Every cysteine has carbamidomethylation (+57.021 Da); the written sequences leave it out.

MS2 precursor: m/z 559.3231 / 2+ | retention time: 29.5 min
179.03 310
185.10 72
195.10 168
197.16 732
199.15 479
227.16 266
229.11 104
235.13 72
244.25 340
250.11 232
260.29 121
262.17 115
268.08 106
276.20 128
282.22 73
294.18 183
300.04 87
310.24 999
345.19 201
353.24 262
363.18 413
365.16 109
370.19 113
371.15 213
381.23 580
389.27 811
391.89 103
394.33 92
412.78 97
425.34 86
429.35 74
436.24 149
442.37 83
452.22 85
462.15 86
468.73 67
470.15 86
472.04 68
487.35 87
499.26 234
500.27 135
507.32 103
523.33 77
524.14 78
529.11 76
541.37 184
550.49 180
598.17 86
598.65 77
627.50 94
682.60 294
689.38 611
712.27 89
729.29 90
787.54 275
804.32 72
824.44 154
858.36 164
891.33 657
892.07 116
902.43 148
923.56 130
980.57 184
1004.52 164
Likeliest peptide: HGVAAPPVELK
P(correct): 99%
Elemental formula: C51H84N14O14
Calculated monoisotopic mass: 1116.6291 Da
Mass error: +2.2 ppm
Share of listed intensity explained: 21%
Bonds covered: 7 of 10
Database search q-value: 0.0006
Protein match: Synaptonemal complex central element protein 2 (Syce2, Q505B8)
Location: 4-14
Observed mass: 1116.632 Da
Order not fixed by the main ion series: P6-V8, L10-K11
Explained peaks:
179.03 310 "unassigned"
185.10 72 "unassigned"
195.10 168 "b2"
197.16 732 "unassigned"
199.15 479 "unassigned"
227.16 266 "unassigned"
229.11 104 "unassigned"
235.13 72 "unassigned"
244.25 340 "unassigned"
250.11 232 "unassigned"
260.29 121 "y2"
262.17 115 "unassigned"
268.08 106 "unassigned"
276.20 128 "b3-18"
282.22 73 "unassigned"
294.18 183 "b3"
300.04 87 "unassigned"
310.24 999 "unassigned"
345.19 201 "unassigned"
353.24 262 "unassigned"
363.18 413 "unassigned"
365.16 109 "b4"
370.19 113 "unassigned"
371.15 213 "unassigned"
381.23 580 "unassigned"
389.27 811 "y3"
391.89 103 "unassigned"
394.33 92 "unassigned"
412.78 97 "y8^2+"
425.34 86 "unassigned"
429.35 74 "unassigned"
436.24 149 "b5"
442.37 83 "unassigned"
452.22 85 "unassigned"
462.15 86 "unassigned"
468.73 67 "unassigned"
470.15 86 "unassigned"
472.04 68 "unassigned"
487.35 87 "unassigned"
499.26 234 "unassigned"
500.27 135 "unassigned"
507.32 103 "unassigned"
523.33 77 "unassigned"
524.14 78 "unassigned"
529.11 76 "unassigned"
541.37 184 "unassigned"
550.49 180 "prec-18^2+"
598.17 86 "unassigned"
598.65 77 "unassigned"
627.50 94 "unassigned"
682.60 294 "unassigned"
689.38 611 "unassigned"
712.27 89 "unassigned"
729.29 90 "b8"
787.54 275 "unassigned"
804.32 72 "unassigned"
824.44 154 "y8"
858.36 164 "b9"
891.33 657 "unassigned"
892.07 116 "unassigned"
902.43 148 "unassigned"
923.56 130 "y9"
980.57 184 "y10"
1004.52 164 "unassigned"

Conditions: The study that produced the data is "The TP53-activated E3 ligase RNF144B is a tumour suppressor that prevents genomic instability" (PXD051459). Sample organism: Mus musculus. Conditions of this sample: material: oncogene-expressing (E1A, HRas G12V) mouse embryonic fibroblasts; genotype: Rnf144b knockdown (shRNA); medium: DMEM with 10% FBS. The digest was prepared with trypsin. Spectra from Orbitrap Eclipse, fragmentation method HCD. Expect fragment mass errors of up to 0.5 m/z.